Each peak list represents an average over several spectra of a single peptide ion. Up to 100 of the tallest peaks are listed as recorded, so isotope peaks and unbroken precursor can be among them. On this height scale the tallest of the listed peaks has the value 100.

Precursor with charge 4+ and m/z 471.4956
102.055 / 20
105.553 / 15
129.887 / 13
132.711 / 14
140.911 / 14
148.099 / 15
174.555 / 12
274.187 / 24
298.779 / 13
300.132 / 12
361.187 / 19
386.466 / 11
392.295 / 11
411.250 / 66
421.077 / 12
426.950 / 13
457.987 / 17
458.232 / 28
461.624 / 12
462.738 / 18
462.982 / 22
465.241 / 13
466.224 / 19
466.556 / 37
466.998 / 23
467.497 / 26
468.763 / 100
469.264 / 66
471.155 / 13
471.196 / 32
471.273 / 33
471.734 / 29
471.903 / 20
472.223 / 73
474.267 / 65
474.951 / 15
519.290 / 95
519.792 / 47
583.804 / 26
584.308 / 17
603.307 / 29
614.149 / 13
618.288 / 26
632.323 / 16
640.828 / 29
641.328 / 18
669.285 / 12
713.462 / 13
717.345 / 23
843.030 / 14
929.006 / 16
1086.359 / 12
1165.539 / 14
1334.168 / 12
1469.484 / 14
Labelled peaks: 411.250 y4++ | 468.763 y5++ +D | 519.290 y6++ +T | 583.804 y7++ +E | 640.828 y8++ +N | 361.187 b2 +[+144.1021]-SE | 474.267 b3 +L | 603.307 b4 +E | 717.345 b5 +N | 274.187 y1-NH3 | 632.323 y8-NH3++ | 466.998 parent-H2O++++ | 102.055 imm. E | 469.264 y5++ 13C | 519.792 y6++ 13C | 584.308 y7++ 13C | 641.328 y8++ 13C
Candidate peptides:
#1 [+144.1021]-SELENETDEEK[+144.1021]K[+144.1021] (prob. 0.99)
Mods: an iTRAQ 4-plex tag on the N-terminus, an iTRAQ 4-plex tag on K11 and an iTRAQ 4-plex tag on K12 | Elemental formula: C70[13C]9H131N18[15N]3O31 | Order taken from the database: S1-E2, E9-K12

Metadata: Taxon: Plasmodium falciparum. Fragmentation type: HCD.